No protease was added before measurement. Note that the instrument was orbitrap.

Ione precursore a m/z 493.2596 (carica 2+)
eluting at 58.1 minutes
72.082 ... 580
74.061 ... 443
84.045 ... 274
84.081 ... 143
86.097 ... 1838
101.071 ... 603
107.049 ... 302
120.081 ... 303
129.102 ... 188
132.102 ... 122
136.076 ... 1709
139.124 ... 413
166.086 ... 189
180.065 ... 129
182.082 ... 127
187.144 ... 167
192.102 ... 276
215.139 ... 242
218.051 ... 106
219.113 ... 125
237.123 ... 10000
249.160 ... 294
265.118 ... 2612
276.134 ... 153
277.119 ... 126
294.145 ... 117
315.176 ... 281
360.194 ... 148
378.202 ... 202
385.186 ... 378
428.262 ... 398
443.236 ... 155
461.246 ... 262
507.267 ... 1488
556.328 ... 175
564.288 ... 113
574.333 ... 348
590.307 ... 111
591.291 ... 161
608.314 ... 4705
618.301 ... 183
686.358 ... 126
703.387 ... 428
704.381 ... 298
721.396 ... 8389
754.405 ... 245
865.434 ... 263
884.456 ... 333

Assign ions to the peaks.
y1 +F 166.086 | y2 +Q 294.145 | y4 +GR 507.267 | y5 +T 608.314 | y6 +L 721.396 | y7 +Y 884.456 | b2 +TY 265.118 | b3 +L 378.202 | y2-H2O 276.134 | y2-NH3 277.119 | y5-H2O 590.307 | y5-NH3 591.291 | y6-H2O 703.387 | b3-H2O 360.194 | a1 74.061 | a2 237.123 | int(LT-CO) 187.144 | int(LT) 215.139 | int(TGR) 315.176 | int(LTGR) 428.262 | int(TGRQ) 443.236 | Q-NH3 immonium 84.045 | L/I immonium 86.097 | Q immonium 101.071 | F immonium 120.081 | Y immonium 136.076

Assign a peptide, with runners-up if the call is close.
{"TYLTGRQF": 0.99}

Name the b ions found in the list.
b2 and b3.

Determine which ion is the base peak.
The signal at m/z 237.123 is annotated a2: the first 2 residues (TY), charge 1+, minus CO.

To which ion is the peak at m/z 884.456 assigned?
That peak, m/z 884.456, is y7: the last 7 residues (YLTGRQF), charge 1+.